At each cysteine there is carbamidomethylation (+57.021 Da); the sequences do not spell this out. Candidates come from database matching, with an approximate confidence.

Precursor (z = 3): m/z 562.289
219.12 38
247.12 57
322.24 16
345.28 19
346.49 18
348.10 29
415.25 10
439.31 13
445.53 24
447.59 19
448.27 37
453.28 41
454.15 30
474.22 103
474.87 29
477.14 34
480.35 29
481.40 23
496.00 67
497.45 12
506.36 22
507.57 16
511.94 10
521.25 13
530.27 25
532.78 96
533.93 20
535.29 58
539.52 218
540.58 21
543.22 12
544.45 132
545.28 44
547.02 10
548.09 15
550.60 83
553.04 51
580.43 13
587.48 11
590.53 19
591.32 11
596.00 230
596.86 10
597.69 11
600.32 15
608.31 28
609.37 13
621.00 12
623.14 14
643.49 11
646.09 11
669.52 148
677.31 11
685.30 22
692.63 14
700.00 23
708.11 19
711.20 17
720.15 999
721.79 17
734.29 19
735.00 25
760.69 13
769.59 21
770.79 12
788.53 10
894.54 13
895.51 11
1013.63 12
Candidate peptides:
* FVTFLSTVM[Oxidation]HPFSR (confidence 0.99)
Molecular formula: C79H117N19O20S | Calculated mass: 1683.8443 Da | Matched intensity: 64% | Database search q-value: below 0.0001 | Organism: Verticillium longisporum | Residues the ladder does not order: M9-H10, P11-R14
Peak annotations:
506.36 → y4
445.53 → y7^2
496.00 → y8^2
539.52 → y9^2
596.00 → y10^2
669.52 → y11^2
720.15 → y12^2
480.35 → y12^3
769.59 → y13^2
247.12 → b2
348.10 → b3
608.31 → b5
448.27 → b8^2
530.27 → y9-18^2
474.22 → y12-18^3
477.14 → b4-18
219.12 → a2
609.37 → b5 13C

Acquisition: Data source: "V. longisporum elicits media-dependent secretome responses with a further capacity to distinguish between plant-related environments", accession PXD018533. Origin (species): Verticillium longisporum. Protease: trypsin. Mass spectrometer LTQ Orbitrap Velos, fragmentation CID. Fragment m/z values are accurate only to about 0.5.